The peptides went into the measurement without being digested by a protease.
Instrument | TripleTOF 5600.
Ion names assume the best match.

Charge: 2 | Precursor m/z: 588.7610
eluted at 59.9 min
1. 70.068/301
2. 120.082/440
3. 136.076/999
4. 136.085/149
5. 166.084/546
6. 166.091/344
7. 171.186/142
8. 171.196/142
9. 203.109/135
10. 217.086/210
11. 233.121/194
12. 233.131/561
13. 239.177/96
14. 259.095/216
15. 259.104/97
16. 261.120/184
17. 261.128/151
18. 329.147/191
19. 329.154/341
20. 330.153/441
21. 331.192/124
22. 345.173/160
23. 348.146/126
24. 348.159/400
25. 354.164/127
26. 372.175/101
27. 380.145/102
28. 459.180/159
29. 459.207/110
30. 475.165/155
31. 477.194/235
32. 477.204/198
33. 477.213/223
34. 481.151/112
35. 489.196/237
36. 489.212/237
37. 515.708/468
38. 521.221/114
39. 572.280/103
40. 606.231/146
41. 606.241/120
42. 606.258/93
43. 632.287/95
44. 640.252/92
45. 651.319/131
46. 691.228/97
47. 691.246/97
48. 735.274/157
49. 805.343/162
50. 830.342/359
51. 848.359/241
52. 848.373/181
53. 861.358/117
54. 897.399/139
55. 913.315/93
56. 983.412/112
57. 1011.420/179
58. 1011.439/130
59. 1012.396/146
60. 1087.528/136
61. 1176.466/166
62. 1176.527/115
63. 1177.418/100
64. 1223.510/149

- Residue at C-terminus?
  F, that is, phenylalanine.

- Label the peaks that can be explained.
  166.084 y1 +F, 329.147 y2 +Y, 805.343 y6, 259.095 b2 +EE, 372.175 b3 +L, 632.287 b5 +PY, 848.373 b7 +SE, 1011.439 b8 +Y, 354.164 b3-H2O, 830.342 b7-H2O, 380.145 int(YSE), 477.194 int(PYSE), 70.068 immonium P, 120.082 immonium F, 136.076 immonium Y

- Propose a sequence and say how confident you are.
  EELPYSEYF [0.98]